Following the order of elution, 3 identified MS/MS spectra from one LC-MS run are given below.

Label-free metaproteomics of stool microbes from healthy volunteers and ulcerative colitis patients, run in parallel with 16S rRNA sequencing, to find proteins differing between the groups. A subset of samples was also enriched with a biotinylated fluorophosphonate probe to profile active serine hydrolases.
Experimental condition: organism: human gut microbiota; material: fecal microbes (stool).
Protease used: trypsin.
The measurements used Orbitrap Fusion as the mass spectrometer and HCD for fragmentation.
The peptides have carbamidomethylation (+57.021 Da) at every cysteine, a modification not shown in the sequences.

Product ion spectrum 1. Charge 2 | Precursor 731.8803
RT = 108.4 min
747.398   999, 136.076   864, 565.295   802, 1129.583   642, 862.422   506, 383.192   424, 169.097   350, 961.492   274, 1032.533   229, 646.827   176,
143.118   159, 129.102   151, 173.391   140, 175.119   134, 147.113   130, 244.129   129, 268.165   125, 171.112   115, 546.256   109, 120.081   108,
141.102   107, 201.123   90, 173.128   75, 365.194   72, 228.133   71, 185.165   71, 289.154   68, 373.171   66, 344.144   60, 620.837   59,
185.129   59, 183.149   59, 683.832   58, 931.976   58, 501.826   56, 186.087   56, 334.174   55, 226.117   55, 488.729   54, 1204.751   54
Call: GIYPAVDPLSSTSR (98%)
Matched peaks:
* 136.076 = imm(Y)
* 141.102 = PA-CO internal
* 143.118 = a2
* 169.097 = PA internal
* 171.112 = b2
* 173.128 = LS-CO internal
* 175.119 = y1
* 201.123 = LS internal
* 268.165 = PAV internal
* 334.174 = b3
* 365.194 = y7-H2O^2
* 383.192 = PAVD internal
* 565.295 = y11^2
* 646.827 = y12^2
* 747.398 = y7
* 862.422 = y8
* 961.492 = y9
* 1032.533 = y10
* 1129.583 = y11

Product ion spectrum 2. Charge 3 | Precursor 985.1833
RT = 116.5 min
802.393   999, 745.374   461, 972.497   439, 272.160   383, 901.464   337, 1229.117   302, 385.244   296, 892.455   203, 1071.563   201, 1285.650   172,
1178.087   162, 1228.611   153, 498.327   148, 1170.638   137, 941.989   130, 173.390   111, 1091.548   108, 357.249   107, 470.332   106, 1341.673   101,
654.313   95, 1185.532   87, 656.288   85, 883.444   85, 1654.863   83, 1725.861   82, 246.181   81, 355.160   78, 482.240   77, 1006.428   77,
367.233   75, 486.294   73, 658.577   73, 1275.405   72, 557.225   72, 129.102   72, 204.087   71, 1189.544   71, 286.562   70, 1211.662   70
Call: SGIVLTTATQEKPQEAEVVAVGPGTEDVK (90%)
Matched peaks:
* 129.102 = y1-H2O
* 246.181 = y2
* 355.160 = PQE internal
* 654.313 = PQEAEV internal
* 745.374 = y7
* 802.393 = y8
* 883.444 = y9-H2O
* 892.455 = b17^2
* 901.464 = y9
* 941.989 = b18^2
* 972.497 = y10
* 1071.563 = y11
* 1170.638 = y12
* 1211.662 = b12-H2O
* 1654.863 = b16

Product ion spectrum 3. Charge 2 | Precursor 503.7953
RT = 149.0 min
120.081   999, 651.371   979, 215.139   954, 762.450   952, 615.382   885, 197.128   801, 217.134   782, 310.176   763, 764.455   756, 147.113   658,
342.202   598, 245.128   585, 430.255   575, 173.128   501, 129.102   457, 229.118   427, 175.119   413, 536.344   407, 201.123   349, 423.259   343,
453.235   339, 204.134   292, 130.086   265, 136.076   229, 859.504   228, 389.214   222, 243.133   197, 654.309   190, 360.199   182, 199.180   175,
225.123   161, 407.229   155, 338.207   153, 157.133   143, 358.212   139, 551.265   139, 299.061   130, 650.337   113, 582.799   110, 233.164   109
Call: ELLDLLYK (98%)
Matched peaks:
* 129.102 = y1-H2O
* 130.086 = y1-NH3
* 136.076 = imm(Y)
* 147.113 = y1
* 215.139 = a2
* 225.123 = b2-H2O
* 243.133 = b2
* 310.176 = y2
* 338.207 = b3-H2O
* 342.202 = LLD internal
* 423.259 = y3
* 453.235 = b4-H2O
* 536.344 = y4
* 651.371 = y5
* 764.455 = y6